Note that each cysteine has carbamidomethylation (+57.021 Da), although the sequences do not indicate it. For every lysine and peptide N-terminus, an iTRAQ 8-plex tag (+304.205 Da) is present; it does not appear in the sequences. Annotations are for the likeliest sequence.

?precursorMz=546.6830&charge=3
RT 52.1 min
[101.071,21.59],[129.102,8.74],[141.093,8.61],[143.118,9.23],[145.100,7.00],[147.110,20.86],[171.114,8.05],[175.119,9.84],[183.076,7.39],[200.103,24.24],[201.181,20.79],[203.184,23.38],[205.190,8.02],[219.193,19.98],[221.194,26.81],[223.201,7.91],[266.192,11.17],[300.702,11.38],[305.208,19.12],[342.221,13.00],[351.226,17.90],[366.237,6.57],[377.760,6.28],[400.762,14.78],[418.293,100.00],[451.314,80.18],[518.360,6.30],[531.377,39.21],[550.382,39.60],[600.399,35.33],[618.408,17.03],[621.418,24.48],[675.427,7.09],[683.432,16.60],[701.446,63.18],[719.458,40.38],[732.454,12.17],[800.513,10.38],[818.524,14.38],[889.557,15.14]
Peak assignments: y1 +K = 451.31; y2 +V = 550.38; y3 +A = 621.42; b1 +L = 418.29; b2 +L = 531.38; b3 +S = 618.41; b4 +T = 719.46; b5 +V = 818.52; b6 +A = 889.56; y4-NH3 = 732.45; b3-H2O = 600.40; b4-H2O = 701.45; b5-H2O = 800.51; int. AQ = 200.10; imm Q = 101.07; tag ion = 305.21
Possible identities:
1. LLSTVAQAVK - very high
Elemental formula: C60[13C]14H132N18[15N]2O20; Error: -4.0 ppm; Intensity explained: 65%; Cleavages seen: 9 of 9; Neutral mass: 1637.027 Da; Order not fixed by the main ion series: none

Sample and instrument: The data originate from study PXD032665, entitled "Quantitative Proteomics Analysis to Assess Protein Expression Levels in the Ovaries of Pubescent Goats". The sample comes from Capra hircus. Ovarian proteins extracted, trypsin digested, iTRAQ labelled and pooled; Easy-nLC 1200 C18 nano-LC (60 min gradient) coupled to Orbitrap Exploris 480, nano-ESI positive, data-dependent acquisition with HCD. Experimental condition: strain: Anhui white goat; material: ovary; itraq mix: prepubertal and pubertal ovaries. Proteins were subjected to digestion with trypsin.